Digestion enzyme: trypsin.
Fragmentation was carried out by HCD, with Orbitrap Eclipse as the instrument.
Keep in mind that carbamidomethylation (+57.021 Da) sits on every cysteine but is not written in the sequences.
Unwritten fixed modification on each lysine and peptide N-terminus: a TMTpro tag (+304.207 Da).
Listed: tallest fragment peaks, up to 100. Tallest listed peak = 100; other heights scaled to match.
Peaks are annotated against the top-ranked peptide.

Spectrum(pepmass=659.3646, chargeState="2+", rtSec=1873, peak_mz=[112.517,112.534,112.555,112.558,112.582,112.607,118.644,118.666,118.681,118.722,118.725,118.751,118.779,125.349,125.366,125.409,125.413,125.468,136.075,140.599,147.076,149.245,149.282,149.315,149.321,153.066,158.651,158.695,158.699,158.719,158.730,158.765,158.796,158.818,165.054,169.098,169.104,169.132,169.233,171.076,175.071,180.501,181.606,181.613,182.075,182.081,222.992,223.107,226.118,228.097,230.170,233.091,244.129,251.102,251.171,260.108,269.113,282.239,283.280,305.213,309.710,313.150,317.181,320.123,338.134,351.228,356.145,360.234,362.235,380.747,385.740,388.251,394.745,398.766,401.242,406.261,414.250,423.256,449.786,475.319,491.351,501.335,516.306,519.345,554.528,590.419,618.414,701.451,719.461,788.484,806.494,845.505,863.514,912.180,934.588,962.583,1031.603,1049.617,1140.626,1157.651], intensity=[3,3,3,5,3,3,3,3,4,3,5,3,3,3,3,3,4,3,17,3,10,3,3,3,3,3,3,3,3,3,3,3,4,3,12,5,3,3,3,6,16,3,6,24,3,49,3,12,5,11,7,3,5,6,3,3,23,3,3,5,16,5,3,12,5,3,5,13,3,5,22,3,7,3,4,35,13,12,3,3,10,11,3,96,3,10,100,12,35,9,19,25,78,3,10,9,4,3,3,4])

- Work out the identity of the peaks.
  618.414 (b3); 519.345 (b2); 863.514 (b6); 182.081 (y1); 406.261 (b1); 719.461 (b4); 845.505 (b6-H2O); 269.113 (y2); 806.494 (b5); 136.075 (imm(Y)); 175.071 (int. SS); 701.451 (b4-H2O); 501.335 (b2-H2O); 934.588 (a7); 590.419 (a3); 147.076 (int. SS-CO); 491.351 (a2); 788.484 (b5-H2O); 962.583 (b7); 251.102 (y2-H2O); 244.129 (int. SGV); 356.145 (y3); 226.118 (int. SGV-H2O); 338.134 (y3-H2O); 305.213 (cleaved tag); 1031.603 (b8-H2O); 401.242 (int. LVTS); 1049.617 (b8)

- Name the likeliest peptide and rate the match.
  1. TLVTSGVSSY (99%)